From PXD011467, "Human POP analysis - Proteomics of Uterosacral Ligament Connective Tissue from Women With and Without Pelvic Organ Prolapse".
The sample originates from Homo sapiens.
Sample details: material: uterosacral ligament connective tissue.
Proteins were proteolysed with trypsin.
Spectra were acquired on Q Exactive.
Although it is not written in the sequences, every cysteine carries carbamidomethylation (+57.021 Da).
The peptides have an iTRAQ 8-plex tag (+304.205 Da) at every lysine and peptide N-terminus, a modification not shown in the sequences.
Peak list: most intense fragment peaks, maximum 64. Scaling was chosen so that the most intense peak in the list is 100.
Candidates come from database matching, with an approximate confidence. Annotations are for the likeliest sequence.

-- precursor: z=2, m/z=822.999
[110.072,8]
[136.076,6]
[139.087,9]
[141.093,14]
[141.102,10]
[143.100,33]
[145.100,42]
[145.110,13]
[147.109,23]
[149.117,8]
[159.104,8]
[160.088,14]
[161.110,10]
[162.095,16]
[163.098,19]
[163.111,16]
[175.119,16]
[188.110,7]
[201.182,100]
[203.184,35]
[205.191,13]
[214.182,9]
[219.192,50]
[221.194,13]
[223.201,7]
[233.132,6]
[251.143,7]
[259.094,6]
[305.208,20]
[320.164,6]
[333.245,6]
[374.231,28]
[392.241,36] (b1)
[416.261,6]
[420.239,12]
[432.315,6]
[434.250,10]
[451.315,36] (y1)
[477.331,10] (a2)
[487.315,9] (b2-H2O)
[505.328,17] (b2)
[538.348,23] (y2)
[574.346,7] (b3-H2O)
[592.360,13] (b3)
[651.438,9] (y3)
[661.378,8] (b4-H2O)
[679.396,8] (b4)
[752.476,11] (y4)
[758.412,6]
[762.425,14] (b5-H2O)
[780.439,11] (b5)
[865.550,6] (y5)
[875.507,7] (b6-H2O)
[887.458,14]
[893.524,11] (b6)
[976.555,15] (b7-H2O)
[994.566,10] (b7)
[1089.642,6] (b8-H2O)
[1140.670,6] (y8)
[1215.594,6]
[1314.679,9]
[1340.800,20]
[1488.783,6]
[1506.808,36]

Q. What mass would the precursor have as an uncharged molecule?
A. That works out to 1643.983 Da: (m/z − 1.00728) × 2.

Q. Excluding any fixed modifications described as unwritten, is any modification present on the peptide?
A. No, none to report.

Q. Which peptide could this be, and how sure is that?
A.
1) SLSSTLTLSK, probability 0.99

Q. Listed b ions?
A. b1, b2, b3, b4, b5, b6 and b7.

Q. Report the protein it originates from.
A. Immunoglobulin kappa constant (IGKC, P01834), residues 67 to 76; it is shared, with other genes numbering 1.